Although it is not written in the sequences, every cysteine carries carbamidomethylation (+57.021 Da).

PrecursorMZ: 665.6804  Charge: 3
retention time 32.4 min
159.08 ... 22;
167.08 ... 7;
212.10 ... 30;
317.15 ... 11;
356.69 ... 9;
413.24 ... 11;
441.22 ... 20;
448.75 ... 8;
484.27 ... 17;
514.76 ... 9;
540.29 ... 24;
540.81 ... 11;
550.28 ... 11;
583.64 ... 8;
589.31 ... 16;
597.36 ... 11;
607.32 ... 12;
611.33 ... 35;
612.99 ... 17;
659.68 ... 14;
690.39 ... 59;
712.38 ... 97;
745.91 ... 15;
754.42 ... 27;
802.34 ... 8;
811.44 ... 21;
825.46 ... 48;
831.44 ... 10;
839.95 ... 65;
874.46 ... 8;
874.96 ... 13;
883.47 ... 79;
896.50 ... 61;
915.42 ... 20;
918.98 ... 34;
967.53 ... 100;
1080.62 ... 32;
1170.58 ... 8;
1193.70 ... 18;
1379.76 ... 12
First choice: ASASGNQGELIAAITAVHER
Confidence: firm
Mass error: +0.6 ppm | Explained intensity: 95% | Bond coverage: 15 of 19 | Species: Ferrimicrobium acidiphilum | Precursor neutral mass: 1994.019 Da
Peak assignments:
m/z 441.22: y3+
m/z 540.29: y4+
m/z 611.33: y5+
m/z 712.38: y6+
m/z 356.69: y6++
m/z 825.46: y7+
m/z 413.24: y7++
m/z 896.50: y8+
m/z 448.75: y8++
m/z 967.53: y9+
m/z 484.27: y9++
m/z 1080.62: y10+
m/z 540.81: y10++
m/z 1193.70: y11+
m/z 597.36: y11++
m/z 1379.76: y13+
m/z 690.39: y13++
m/z 754.42: y14++
m/z 811.44: y15++
m/z 839.95: y16++
m/z 883.47: y17++
m/z 589.31: y17+++
m/z 918.98: y18++
m/z 612.99: y18+++
m/z 159.08: b2+
m/z 317.15: b4+
m/z 802.34: b9+
m/z 915.42: b10+
m/z 1170.58: b13+
m/z 745.91: y14-NH3++
m/z 831.44: y16-NH3++
m/z 874.46: y17-H2O++
m/z 874.96: y17-NH3++
m/z 212.10: b3-H2O+
m/z 659.68: p-H2O+++

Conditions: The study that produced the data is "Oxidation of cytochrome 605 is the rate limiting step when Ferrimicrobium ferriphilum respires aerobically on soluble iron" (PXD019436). Species: Ferrimicrobium acidiphilum DSM 19497. Conditions of this sample: strain: DSM 19497; material: cells. The proteins underwent trypsin digestion. Acquisition details: instrument Orbitrap Fusion, fragmentation HCD.